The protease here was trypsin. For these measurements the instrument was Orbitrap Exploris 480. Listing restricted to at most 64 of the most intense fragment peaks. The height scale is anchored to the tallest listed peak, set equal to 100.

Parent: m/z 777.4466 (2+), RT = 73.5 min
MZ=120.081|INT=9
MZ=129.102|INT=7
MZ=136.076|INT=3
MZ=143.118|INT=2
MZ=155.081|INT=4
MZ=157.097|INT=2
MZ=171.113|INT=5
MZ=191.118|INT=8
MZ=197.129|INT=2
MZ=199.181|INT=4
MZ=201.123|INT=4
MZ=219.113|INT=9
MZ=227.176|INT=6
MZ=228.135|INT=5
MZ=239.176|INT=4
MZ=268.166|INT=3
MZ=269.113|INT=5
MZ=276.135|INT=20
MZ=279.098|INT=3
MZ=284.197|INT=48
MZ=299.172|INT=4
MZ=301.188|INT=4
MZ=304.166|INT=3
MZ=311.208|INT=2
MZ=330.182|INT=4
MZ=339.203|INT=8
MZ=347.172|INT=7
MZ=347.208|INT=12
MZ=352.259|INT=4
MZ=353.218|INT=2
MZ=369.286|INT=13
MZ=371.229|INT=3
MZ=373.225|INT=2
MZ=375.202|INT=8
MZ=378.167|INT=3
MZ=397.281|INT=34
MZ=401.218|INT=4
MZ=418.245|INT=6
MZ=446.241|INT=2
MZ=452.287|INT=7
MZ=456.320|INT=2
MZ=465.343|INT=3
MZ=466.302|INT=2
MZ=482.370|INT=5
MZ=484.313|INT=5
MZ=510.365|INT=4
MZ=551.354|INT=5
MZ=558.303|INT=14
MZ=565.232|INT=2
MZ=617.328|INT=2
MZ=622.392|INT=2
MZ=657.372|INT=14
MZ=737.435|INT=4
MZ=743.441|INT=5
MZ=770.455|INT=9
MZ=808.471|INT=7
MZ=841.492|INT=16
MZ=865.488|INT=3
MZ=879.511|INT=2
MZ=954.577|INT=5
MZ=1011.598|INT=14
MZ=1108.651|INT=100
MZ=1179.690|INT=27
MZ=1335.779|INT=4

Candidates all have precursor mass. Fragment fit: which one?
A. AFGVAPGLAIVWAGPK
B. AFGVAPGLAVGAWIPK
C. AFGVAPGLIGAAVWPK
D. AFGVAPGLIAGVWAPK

Answer: A, AFGVAPGLAIVWAGPK.

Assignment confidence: 0.99
Fragment assignments: F immonium (120.08), y1-H2O (129.10), internal VA-CO (143.12), internal PG (155.08), internal GV (157.10), internal VA (171.11), a2 (191.12), b2 (219.11), internal GVA (228.14), internal VAP (268.17), b3 (276.14), internal AIV (284.20), y3 (301.19), internal FGV (304.17), internal APGL (339.20), a4 (347.21), b4 (375.20), internal LAIV (397.28), a5 (418.25), b5 (446.24), internal PGLAI (452.29), internal PGLAIV (551.35), y5 (558.30), y6 (657.37), y7 (770.46), y8 (841.49), b10-H2O (879.51), y9 (954.58), y10 (1011.60), y11 (1108.65), y12 (1179.69), y14 (1335.78)